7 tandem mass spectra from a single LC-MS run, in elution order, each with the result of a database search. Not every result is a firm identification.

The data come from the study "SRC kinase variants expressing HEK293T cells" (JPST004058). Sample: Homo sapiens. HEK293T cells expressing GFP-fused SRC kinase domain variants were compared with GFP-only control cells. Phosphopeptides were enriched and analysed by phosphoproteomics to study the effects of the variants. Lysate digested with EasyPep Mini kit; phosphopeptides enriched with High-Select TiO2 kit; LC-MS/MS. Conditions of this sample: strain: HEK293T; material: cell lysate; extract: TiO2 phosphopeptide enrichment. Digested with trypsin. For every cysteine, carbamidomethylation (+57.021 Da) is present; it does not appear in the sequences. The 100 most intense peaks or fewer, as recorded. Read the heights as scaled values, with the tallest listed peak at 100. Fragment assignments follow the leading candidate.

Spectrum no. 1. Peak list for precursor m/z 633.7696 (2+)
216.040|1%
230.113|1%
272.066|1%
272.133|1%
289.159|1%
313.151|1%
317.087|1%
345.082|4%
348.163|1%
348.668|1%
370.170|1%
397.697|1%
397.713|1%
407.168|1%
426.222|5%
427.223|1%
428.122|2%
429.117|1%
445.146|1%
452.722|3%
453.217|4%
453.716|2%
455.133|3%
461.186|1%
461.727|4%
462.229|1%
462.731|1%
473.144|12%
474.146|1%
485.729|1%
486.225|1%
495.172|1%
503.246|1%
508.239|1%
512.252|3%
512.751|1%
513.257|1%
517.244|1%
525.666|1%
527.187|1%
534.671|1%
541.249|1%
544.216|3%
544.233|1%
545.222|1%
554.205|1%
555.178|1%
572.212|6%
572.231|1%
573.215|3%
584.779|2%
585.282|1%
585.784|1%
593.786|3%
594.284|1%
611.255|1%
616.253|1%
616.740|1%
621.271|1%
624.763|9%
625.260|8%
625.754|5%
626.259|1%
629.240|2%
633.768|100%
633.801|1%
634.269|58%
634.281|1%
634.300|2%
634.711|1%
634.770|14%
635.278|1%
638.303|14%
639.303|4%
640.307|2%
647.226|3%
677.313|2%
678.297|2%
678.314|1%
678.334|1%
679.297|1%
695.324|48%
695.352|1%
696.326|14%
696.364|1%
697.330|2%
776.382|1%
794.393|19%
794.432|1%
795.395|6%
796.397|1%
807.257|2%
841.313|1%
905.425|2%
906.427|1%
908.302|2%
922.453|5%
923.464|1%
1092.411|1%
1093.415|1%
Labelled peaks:
289.159,y2 +NR
426.222,y3 +H
541.249,y4 +D
638.303,y5 +P
695.324,y6 +G
348.163,y6^2
794.393,y7 +V
397.697,y7^2
922.453,y8 +Q
461.727,y8^2
512.252,y9^2 +T
345.082,b2 +Y(+79.97)T
473.144,b3 +Q
572.212,b4 +V
629.240,b5 +G
841.313,b7 +PD
1092.411,b9 +HN
272.133,y2-17
621.271,y5-17
677.313,y6-18
678.297,y6-17
776.382,y7-18
905.425,y8-17
452.722,y8-18^2
453.217,y8-17^2
503.246,y9-18^2
455.133,b3-18
554.205,b4-18
555.178,b4-17
216.040,a1
317.087,a2
445.146,a3
544.216,a4
584.779,prec-98^2
624.763,prec-18^2
633.768,prec^2
230.113,int. TQ
407.168,int. GPDH
427.223,y3+i
453.716,y8-17^2+i
462.229,y8^2+i
462.731,y8^2+2i
474.146,b3+i
512.751,y9^2+i
513.257,y9^2+2i
545.222,a4+i
573.215,b4+i
585.282,prec-98^2+i
585.784,prec-98^2+2i
625.260,prec-18^2+i
634.269,prec^2+i
639.303,y5+i
640.307,y5+2i
678.314,y6-18+i
679.297,y6-17+i
696.326,y6+i
697.330,y6+2i
795.395,y7+i
796.397,y7+2i
906.427,y8-17+i
923.464,y8+i
1093.415,b9+i
ID: Y(+79.97)TQVGPDHNR (prob. 0.99)
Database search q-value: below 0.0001
Source protein: ATP-dependent RNA helicase A (DHX9, Q08211)
Residues: 200-209
Species: Homo sapiens
Observed mass: 1265.525 Da

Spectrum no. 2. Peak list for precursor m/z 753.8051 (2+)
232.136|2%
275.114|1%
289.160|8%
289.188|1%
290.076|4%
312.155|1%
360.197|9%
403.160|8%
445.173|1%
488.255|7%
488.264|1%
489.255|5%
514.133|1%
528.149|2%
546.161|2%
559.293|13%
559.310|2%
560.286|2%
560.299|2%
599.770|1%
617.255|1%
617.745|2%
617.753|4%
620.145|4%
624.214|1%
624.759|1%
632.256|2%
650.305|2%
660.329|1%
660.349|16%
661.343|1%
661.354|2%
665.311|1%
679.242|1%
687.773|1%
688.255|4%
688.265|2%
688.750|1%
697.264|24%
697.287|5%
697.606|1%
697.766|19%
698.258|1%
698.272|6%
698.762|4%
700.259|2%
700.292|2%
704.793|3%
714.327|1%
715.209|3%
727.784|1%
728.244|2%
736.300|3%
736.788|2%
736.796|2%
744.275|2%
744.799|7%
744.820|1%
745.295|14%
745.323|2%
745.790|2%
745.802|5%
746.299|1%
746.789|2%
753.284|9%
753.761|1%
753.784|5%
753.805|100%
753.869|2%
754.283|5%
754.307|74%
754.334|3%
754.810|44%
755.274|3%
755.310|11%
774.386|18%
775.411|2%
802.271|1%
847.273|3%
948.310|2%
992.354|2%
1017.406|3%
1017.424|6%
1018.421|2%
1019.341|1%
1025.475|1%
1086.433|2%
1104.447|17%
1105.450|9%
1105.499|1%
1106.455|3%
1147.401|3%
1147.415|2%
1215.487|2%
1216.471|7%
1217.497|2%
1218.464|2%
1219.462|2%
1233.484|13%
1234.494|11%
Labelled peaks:
232.136,y2 +GR
289.160,y3 +G
360.197,y4 +A
488.255,y5 +Q
559.293,y6 +A
660.349,y7 +T
774.386,y8 +N
1017.424,y9 +Y(+79.97)
1104.447,y10 +S
1233.484,y11 +E
617.255,y11^2
697.264,y12^2 +C
403.160,b3 +ICE
847.273,b6 +SY(+79.97)N
948.310,b7 +T
1019.341,b8 +A
1147.415,b9 +Q
1218.464,b10 +A
1086.433,y10-18
1215.487,y11-18
1216.471,y11-17
688.255,y12-18^2
715.209,b5-18
744.799,prec-18^2
745.295,prec-17^2
753.805,prec^2
546.161,int. SY(+79.97)NT
620.145,int. CESY(+79.97)
560.299,y6+i
661.354,y7+i
688.750,y12-18^2+i
697.766,y12^2+i
698.272,y12^2+2i
745.790,prec-17^2+i
745.802,prec-17^2+i
746.299,prec-17^2+2i
754.307,prec^2+i
754.810,prec^2+2i
755.310,prec^2+3i
1018.421,y9+i
1105.450,y10+i
1106.455,y10+2i
1219.462,b10+i
1234.494,y11+i
ID: ICESY(+79.97)NTAQAGGR (prob. 0.99)
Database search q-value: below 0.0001
Source protein: RING finger and CHY zinc finger domain-containing protein 1 (RCHY1, Q96PM5)
Residues: 242-254
Species: Homo sapiens
Observed mass: 1505.596 Da

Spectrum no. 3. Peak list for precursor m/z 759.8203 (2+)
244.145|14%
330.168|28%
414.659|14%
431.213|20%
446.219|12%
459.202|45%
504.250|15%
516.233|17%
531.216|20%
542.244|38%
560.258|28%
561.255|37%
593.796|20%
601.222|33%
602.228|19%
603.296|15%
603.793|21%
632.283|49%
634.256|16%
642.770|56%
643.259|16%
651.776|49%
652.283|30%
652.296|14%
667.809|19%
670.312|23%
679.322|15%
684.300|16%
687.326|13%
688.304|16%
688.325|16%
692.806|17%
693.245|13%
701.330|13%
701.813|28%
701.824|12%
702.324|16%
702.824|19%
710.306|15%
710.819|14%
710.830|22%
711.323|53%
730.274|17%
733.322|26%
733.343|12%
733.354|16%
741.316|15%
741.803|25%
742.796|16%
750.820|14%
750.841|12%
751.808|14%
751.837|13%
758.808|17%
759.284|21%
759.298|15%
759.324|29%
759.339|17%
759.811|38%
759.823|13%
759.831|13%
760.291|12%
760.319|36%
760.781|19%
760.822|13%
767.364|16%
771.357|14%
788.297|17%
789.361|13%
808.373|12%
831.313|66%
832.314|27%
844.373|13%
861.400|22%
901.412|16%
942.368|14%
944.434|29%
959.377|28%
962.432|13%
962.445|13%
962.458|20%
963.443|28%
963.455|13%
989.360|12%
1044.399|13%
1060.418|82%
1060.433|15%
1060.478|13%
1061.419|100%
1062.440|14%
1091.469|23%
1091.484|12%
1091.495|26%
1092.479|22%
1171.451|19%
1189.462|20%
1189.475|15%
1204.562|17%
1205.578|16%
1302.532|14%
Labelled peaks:
601.222,y5
730.274,y6 +E
831.313,y7 +T
959.377,y8 +Q
1060.418,y9 +T
1189.462,y10 +E
1302.532,y11 +I
651.776,y11^2
330.168,b3 +SEI
459.202,b4 +E
560.258,b5 +T
688.325,b6 +Q
789.361,b7 +T
446.219,y4-98
632.283,y6-98
733.343,y7-98
861.400,y8-98
962.445,y9-98
1091.484,y10-98
1171.451,y10-18
1204.562,y11-98
642.770,y11-18^2
643.259,y11-17^2
542.244,b5-18
670.312,b6-18
771.357,b7-18
431.213,a4
710.830,prec-98^2
750.820,prec-18^2
759.811,prec^2
602.228,y5+i
652.283,y11^2+i
832.314,y7+i
963.455,y9-98+i
1061.419,y9+i
ID: SEIETQTEGS(+79.97)TEK (prob. 0.65) / SEIETQTEGST(+79.97)EK (prob. 0.25)
Same sequence; the site is what is uncertain.
Source protein: Optineurin (OPTN, Q96CV9)
Residues: 272-284
Species: Homo sapiens
Observed mass: 1517.626 Da

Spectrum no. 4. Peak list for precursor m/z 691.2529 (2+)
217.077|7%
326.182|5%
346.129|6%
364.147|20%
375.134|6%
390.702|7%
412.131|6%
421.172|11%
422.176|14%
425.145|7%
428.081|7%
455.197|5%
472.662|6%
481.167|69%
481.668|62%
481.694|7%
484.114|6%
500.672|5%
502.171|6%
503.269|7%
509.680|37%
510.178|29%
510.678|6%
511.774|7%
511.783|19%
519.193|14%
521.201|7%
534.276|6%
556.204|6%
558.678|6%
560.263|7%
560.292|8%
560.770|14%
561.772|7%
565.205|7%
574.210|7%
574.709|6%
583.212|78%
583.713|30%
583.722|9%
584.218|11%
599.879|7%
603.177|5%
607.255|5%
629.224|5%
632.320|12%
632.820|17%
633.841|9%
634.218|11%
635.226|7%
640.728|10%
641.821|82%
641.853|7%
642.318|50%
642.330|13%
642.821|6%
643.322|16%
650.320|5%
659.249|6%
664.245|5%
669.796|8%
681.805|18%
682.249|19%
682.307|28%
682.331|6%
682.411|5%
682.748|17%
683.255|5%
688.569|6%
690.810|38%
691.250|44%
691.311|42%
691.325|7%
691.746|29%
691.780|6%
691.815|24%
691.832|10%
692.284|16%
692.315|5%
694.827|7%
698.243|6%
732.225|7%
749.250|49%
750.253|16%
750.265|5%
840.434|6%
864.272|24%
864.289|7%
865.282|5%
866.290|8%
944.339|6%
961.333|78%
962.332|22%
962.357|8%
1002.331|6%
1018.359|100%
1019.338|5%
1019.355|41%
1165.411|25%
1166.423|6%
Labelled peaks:
519.193,y3 +TY(+79.97)R
634.218,y4 +D
749.250,y5 +D
375.134,y5^2
864.272,y6 +D
961.333,y7 +P
481.167,y7^2
1018.359,y8 +G
509.680,y8^2
1165.411,y9 +F
583.212,y9^2
640.728,y10^2 +D
364.147,b3 +TDF
421.172,b4 +G
502.171,y3-17
732.225,y5-17
472.662,y7-17^2
500.672,y8-18^2
574.210,y9-18^2
682.249,prec-18^2
691.250,prec^2
481.668,y7^2+i
510.178,y8^2+i
510.678,y8^2+2i
574.709,y9-18^2+i
583.713,y9^2+i
584.218,y9^2+2i
635.226,y4+i
691.746,prec^2+i
750.253,y5+i
865.282,y6+i
962.332,y7+i
1019.355,y8+i
1166.423,y9+i
ID: TDFGPDDDTY(+79.97)R (prob. 0.99)
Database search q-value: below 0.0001
Source protein: Zinc finger and BTB domain-containing protein 11 (ZBTB11, O95625)
Residues: 494-504
Species: Homo sapiens
Observed mass: 1380.491 Da

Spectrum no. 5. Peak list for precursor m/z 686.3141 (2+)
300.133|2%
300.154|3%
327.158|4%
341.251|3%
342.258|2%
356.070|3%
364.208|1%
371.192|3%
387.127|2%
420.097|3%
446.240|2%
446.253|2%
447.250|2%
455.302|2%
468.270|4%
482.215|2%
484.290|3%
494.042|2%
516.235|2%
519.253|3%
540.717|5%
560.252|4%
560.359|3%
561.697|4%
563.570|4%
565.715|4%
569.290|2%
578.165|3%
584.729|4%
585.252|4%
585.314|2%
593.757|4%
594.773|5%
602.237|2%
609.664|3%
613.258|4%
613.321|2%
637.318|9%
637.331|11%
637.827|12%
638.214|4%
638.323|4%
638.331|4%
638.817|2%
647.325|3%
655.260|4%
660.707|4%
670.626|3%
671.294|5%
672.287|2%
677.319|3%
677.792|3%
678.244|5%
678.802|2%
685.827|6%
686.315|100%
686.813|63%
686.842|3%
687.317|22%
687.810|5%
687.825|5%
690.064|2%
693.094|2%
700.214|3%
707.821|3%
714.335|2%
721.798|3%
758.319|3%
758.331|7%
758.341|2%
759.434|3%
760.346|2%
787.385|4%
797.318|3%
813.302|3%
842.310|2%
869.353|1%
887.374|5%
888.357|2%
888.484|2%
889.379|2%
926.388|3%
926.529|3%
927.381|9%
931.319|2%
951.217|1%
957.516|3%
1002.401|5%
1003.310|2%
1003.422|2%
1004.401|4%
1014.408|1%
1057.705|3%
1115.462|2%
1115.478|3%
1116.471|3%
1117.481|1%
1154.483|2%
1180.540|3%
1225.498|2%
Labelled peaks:
446.240,y4
888.484,y8
700.214,b5
813.302,b6 +L
926.388,b7 +L
1154.483,b9 +PM
1225.498,b10 +A
613.258,b10^2
957.516,y9-98
602.237,b5-98
637.318,prec-98^2
677.319,prec-18^2
677.792,prec-17^2
686.315,prec^2
686.813,prec^2+i
687.317,prec^2+2i
ID: RCS(+79.97)SELLPMAK (prob. 0.75) / RCSS(+79.97)ELLPMAK (prob. 0.10)
Same sequence; the site is what is uncertain.
Source protein: Protein PRR14L (PRR14L, Q5THK1)
Residues: 1639-1649
Species: Homo sapiens
Observed mass: 1370.614 Da

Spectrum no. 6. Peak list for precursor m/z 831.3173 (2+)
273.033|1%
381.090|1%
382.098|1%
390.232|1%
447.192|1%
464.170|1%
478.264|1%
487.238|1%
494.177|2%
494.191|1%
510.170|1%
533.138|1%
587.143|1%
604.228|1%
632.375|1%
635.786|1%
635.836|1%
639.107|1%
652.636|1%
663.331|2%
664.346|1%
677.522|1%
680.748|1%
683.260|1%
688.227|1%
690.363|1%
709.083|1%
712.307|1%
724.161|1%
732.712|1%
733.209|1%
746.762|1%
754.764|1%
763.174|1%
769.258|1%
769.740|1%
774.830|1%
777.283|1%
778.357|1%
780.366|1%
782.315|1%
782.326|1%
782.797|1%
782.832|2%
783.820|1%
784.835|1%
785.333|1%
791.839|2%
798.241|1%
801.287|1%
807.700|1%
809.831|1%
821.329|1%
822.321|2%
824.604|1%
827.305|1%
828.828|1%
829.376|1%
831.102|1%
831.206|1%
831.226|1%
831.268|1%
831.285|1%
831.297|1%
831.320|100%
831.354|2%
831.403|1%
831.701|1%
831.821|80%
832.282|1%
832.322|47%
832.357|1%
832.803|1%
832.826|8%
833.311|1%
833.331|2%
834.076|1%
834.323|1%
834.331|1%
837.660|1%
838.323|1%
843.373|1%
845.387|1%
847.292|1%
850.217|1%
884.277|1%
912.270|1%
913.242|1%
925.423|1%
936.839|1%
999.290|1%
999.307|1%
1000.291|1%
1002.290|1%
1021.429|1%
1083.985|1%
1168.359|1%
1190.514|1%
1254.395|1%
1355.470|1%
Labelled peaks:
390.232,y4
663.331,y7 +GES
778.357,y8 +D
381.090,b2 +HY(+79.97)
494.177,b3 +L
884.277,b5 +FY(+79.97)
999.307,b6 +D
1254.395,b9-18
782.326,prec-98^2
822.321,prec-18^2
831.320,prec^2
ID: HY(+79.97)LFY(+79.97)DGESVSGK (prob. 0.90)
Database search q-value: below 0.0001
Source protein: Vacuolar protein sorting-associated protein 26A (VPS26A, O75436)
Residues: 39-51
Species: Homo sapiens
Observed mass: 1660.620 Da

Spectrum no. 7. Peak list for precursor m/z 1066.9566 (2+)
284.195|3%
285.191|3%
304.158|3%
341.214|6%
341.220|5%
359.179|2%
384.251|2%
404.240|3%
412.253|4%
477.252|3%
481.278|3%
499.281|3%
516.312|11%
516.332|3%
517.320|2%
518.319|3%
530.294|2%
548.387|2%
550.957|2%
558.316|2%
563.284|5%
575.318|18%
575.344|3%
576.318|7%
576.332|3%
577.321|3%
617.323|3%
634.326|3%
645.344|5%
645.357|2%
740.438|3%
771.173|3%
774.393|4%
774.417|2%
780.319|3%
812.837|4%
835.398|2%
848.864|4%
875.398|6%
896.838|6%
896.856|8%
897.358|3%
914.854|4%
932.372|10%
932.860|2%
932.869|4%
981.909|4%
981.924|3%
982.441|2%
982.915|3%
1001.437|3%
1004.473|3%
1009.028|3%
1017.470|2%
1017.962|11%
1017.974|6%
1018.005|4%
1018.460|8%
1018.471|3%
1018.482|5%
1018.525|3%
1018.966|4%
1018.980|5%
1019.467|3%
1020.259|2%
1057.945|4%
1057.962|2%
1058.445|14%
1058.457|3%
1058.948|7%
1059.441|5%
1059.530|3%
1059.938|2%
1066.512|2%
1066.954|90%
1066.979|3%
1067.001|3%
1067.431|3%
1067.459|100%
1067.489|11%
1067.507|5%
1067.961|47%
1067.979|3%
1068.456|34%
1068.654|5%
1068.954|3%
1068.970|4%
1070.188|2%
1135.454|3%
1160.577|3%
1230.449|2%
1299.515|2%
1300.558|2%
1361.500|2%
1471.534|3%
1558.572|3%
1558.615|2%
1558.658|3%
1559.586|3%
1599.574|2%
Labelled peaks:
304.158,y2 +ER
516.312,y4 +LV
645.357,y5 +E
774.393,y6 +E
1017.470,y8 +NE
1299.515,y10 +S(+79.97)D
1471.534,y12 +GD
1558.572,y13 +S
896.856,y15^2 +AY
932.372,y16^2 +A
981.909,y17^2 +V
341.220,b4
412.253,b5 +A
575.318,b6 +Y
1230.449,b12
499.281,y4-17
1599.574,b15-18
1017.962,prec-98^2
1057.945,prec-18^2
1058.445,prec-17^2
1066.954,prec^2
284.195,int. LVA
517.320,y4+i
576.318,b6+i
577.321,b6+2i
897.358,y15^2+i
932.869,y16^2+i
1018.460,prec-98^2+i
1058.948,prec-17^2+i
1059.441,prec-17^2+2i
1059.938,prec-17^2+3i
1559.586,y13+i
ID: GLVAAYSGDS(+79.97)DNEEELVER (prob. 0.99)
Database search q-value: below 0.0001
Source protein: RNA-binding protein 5 (RBM5, P52756)
Residues: 615-633
Species: Homo sapiens
Observed mass: 2131.899 Da